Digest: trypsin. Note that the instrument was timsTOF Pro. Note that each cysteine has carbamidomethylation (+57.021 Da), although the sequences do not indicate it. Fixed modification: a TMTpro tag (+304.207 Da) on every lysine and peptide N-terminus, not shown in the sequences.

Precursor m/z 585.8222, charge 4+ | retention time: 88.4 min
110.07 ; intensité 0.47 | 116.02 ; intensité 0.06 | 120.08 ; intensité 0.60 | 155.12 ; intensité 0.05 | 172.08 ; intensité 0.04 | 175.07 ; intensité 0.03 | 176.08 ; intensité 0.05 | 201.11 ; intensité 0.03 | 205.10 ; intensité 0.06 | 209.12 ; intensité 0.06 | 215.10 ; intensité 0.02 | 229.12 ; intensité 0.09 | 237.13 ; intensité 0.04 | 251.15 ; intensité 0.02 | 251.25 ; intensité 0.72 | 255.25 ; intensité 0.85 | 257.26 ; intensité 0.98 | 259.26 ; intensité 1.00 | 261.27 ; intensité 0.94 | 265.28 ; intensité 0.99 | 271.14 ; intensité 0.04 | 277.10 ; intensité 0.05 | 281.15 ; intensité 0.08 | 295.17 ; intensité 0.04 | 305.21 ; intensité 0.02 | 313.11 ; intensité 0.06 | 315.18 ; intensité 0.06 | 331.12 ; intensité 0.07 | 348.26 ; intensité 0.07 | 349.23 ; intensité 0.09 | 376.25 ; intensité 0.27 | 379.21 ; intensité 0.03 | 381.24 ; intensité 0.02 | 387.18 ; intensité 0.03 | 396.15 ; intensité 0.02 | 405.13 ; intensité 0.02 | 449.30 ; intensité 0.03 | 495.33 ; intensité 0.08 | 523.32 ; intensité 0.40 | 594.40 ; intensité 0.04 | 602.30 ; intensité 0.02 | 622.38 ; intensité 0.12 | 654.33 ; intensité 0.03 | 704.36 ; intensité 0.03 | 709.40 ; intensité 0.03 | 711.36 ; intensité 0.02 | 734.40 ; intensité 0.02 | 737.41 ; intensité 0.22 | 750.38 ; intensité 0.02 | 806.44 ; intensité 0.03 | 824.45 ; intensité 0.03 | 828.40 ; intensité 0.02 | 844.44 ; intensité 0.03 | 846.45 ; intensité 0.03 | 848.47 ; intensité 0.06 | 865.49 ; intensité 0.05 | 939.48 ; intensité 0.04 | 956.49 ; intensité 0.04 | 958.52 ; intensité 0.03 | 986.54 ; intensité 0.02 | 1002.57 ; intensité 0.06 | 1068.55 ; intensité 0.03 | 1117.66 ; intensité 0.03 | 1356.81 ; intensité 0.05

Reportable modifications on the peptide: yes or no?
No modification to report.

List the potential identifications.
- AFVDSCLQLHEEKR: firm

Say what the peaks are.
120.08 [immonium F], 110.07 [immonium H], 523.32 [b(2)], 376.25 [b(1)], 737.41 [b(4)], 622.38 [b(3)], 495.33 [a(2)], 348.26 [a(1)], 1002.57 [y(5)], 848.47 [y(4)-NH3], 865.49 [y(4)], 1356.81 [y(8)], 594.40 [a(3)], 824.45 [b(5)], 806.44 [b(5)-H2O], 379.21 [internal QLH], 305.21 [whole tag], 396.15 [internal HEE]